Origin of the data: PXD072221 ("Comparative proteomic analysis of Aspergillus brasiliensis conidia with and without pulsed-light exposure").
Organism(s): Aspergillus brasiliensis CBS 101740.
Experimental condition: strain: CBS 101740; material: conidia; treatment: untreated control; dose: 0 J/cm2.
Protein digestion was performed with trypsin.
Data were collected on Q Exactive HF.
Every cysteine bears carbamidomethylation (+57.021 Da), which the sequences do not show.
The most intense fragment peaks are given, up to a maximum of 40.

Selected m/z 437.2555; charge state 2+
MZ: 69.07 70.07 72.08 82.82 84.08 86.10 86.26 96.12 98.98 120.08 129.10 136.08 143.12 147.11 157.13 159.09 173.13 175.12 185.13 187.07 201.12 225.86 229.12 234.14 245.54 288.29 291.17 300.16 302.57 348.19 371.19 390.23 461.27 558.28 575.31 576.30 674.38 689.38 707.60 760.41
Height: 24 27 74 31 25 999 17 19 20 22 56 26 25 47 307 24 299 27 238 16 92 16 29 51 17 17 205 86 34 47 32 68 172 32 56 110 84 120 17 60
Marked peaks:
72.08: imm. V
84.08: imm. K-NH3
86.10: imm. L/I
129.10: y1-H2O
147.11: y1
157.13: a2
185.13: b2
187.07: int(DA)
201.12: int(LD-CO)
229.12: int(LD)
234.14: y2
291.17: y3
300.16: int(ALD)
371.19: int(ALDA)
390.23: y4
461.27: y5
558.28: y6-H2O
576.30: y6
689.38: y7
760.41: y8
Rank 1: IALDAVGSK
Conf.: 99%
PTMs: none; Matched intensity: 77%; Bond coverage: 8 of 8; From protein: Nucleoside phosphorylase domain-containing protein (ASPBRDRAFT_656341, A0A1L9V2I8); Protein positions: 241-249; Order not fixed by the main ion series: none